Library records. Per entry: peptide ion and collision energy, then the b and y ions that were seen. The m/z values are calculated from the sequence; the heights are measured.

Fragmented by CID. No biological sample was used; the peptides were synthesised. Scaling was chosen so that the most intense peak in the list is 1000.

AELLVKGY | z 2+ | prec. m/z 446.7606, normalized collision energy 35
BEGIN PEAKS
1. 182.0812=50 (y1)
2. 201.0870=530 (b2)
3. 239.1026=160 (y2)
4. 314.1711=360 (b3)
5. 346.7207=160 (y6^2)
6. 367.1976=190 (y3)
7. 411.2420=10 (y7^2)
8. 427.2551=270 (b4)
9. 466.2660=550 (y4)
10. 526.3235=190 (b5)
11. 579.3501=570 (y5)
12. 654.4185=130 (b6)
13. 692.4341=1000 (y6)
14. 711.4399=50 (b7)
END PEAKS

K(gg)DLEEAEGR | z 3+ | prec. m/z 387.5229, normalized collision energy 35
BEGIN PEAKS
1. 175.1190=20 (y1)
2. 181.0951=30 (y3^2)
3. 216.6137=350 (y4^2)
4. 232.1404=620 (y2)
5. 236.1317=40 (b3^2)
6. 281.1350=240 (y5^2)
7. 300.6530=470 (b4^2)
8. 345.6563=70 (y6^2)
9. 358.1721=150 (b2)
10. 361.1830=1000 (y3)
11. 365.1743=640 (b5^2)
12. 400.6929=510 (b6^2)
13. 402.1983=40 (y7^2)
14. 432.2201=810 (y4)
15. 465.2142=340 (b7^2)
16. 471.2562=240 (b3)
17. 493.7249=10 (b8^2)
18. 561.2627=370 (y5)
19. 600.2988=450 (b4)
20. 690.3053=20 (y6)
21. 729.3414=220 (b5)
22. 800.3785=40 (b6)
END PEAKS

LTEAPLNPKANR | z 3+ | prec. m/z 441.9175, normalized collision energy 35
BEGIN PEAKS
1. 215.1390=100 (b2)
2. 415.2187=30 (b4)
3. 455.2669=110 (y8^2)
4. 490.7854=190 (y9^2)
5. 555.3067=1000 (y10^2)
6. 605.8306=180 (y11^2)
END PEAKS

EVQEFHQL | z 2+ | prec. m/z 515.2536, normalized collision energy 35
BEGIN PEAKS
1. 229.1183=60 (b2)
2. 260.1605=90 (y2)
3. 272.6476=10 (y4^2)
4. 337.1689=30 (y5^2)
5. 357.1768=110 (b3)
6. 385.6770=670 (b6^2)
7. 397.2194=80 (y3)
8. 401.1981=110 (y6^2)
9. 449.7063=840 (b7^2)
10. 450.7323=1000 (y7^2)
11. 486.2195=70 (b4)
12. 544.2878=40 (y4)
13. 633.2878=30 (b5)
14. 673.3304=50 (y5)
15. 770.3468=240 (b6)
16. 801.3890=20 (y6)
17. 898.4053=230 (b7)
18. 900.4574=90 (y7)
END PEAKS

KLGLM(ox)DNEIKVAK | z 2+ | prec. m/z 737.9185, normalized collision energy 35
BEGIN PEAKS
1. 218.1499=40 (y2)
2. 299.2078=80 (b3)
3. 317.2183=160 (y3)
4. 401.2451=40 (y7^2)
5. 412.2918=80 (b4)
6. 445.3133=120 (y4)
7. 458.7585=80 (y8^2)
8. 459.2235=160 (b8^2)
9. 558.3973=160 (y5)
10. 559.3272=80 (b5)
11. 579.8130=80 (b10^2)
12. 588.8183=120 (y10^2)
13. 617.3290=360 (y11^2)
14. 629.3472=680 (b11^2)
15. 664.8658=760 (b12^2)
16. 673.8710=1000 (y12^2)
17. 674.3542=880 (b6)
18. 687.4399=80 (y6)
19. 801.4828=320 (y7)
20. 916.5098=120 (y8)
21. 917.4397=280 (b8)
22. 1030.5238=520 (b9)
23. 1063.5452=120 (y9)
24. 1158.6188=280 (b10)
25. 1176.6293=80 (y10)
26. 1233.6508=160 (y11)
27. 1257.6871=200 (b11)
28. 1328.7242=80 (b12)
29. 1346.7349=80 (y12)
END PEAKS

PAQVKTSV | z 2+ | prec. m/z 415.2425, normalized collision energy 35
BEGIN PEAKS
1. 169.0972=500 (b2)
2. 205.1183=120 (y2)
3. 262.6632=10 (b5^2)
4. 297.1557=540 (b3)
5. 306.1660=80 (y3)
6. 313.1870=40 (b6^2)
7. 331.1976=50 (y6^2)
8. 356.7030=150 (b7^2)
9. 366.7162=20 (y7^2)
10. 396.2242=310 (b4)
11. 434.2609=300 (y4)
12. 524.3191=150 (b5)
13. 533.3293=620 (y5)
14. 625.3668=90 (b6)
15. 661.3879=1000 (y6)
16. 712.3988=80 (b7)
17. 732.4250=440 (y7)
END PEAKS